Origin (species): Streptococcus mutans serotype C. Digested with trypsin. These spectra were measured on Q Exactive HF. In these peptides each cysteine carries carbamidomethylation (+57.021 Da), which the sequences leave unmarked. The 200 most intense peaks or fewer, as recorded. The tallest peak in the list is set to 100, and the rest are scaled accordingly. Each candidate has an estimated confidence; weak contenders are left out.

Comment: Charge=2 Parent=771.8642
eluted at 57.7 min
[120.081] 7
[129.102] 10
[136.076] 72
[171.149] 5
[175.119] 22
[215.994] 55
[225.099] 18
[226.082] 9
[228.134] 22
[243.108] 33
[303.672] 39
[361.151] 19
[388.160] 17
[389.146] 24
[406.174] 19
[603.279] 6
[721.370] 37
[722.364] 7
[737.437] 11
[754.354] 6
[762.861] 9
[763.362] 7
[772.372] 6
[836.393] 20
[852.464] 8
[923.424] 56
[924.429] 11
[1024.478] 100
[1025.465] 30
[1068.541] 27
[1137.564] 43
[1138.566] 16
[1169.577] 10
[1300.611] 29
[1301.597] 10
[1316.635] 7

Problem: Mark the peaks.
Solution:
- y1, 175.119
- y6, 721.370
- y7, 836.393
- y9, 1024.478
- y10, 1137.564
- y11, 1300.611
- b2, 243.108
- b3, 406.174
- b8, 923.424
- b2-18, 225.099
- b2-17, 226.082
- b3-18, 388.160
- b3-17, 389.146
- b5-17, 603.279
- prec-18(2+), 762.861
- imm Y, 136.076
- prec-18(2+) M+1, 763.362
- b8 M+1, 924.429
- y10 M+1, 1138.566

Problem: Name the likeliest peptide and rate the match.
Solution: QNYLTSDTNSLMR
Match confidence: 99%

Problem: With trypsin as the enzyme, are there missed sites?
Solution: The peptide contains none.

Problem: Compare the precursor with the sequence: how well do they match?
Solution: Calc. m/z 771.8645, error -0.4 ppm.